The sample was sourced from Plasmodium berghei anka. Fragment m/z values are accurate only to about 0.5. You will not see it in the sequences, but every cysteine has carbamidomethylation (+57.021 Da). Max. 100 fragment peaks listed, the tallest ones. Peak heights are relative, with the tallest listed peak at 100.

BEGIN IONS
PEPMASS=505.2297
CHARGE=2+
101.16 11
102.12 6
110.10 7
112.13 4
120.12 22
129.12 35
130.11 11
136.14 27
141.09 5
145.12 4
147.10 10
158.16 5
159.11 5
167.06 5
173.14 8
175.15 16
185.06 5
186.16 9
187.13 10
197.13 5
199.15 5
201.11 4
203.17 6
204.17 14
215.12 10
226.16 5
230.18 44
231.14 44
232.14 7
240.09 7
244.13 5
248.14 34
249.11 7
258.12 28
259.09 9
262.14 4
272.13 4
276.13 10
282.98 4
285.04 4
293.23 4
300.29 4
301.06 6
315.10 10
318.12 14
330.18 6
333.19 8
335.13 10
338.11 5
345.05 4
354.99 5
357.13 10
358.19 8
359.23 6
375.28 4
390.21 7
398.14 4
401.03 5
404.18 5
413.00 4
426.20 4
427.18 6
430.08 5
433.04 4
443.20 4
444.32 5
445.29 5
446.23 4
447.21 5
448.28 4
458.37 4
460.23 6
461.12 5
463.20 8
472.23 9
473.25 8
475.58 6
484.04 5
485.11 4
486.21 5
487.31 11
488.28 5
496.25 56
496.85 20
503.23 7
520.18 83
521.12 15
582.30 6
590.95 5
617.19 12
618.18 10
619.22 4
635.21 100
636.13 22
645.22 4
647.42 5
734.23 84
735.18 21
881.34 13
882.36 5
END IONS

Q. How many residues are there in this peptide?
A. 8 residues long.

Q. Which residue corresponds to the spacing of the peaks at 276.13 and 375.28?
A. With a residue mass of 99.07, valine (V) matches the gap of 99.15.

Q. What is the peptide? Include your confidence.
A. QFVDGQCR
Conf.: secure
Runners-up: none

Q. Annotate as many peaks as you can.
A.
101.16  a1
120.12  F immonium
175.15  y1
248.14  a2
258.12  b2-H2O
276.13  b2
318.12  y2-NH3 or y5^2+
335.13  y2
357.13  b3-H2O
375.28  b3
463.20  y3
472.23  b4-H2O
496.25  precursor-H2O^2+
520.18  y4
521.12  y4 M+1
617.19  y5-H2O
635.21  y5
636.13  y5 M+1
734.23  y6
735.18  y6 M+1
881.34  y7
882.36  y7 M+1

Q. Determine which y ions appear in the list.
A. y1, y2, y3, y4, y5, y6 and y7.

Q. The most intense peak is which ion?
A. The identity of the m/z 635.21 peak is y5: the last 5 residues (DGQCR), charge 1+.

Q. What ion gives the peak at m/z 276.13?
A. Ion: b2. m/z: 276.13. Corresponds to the first 2 residues (QF), charge 1+.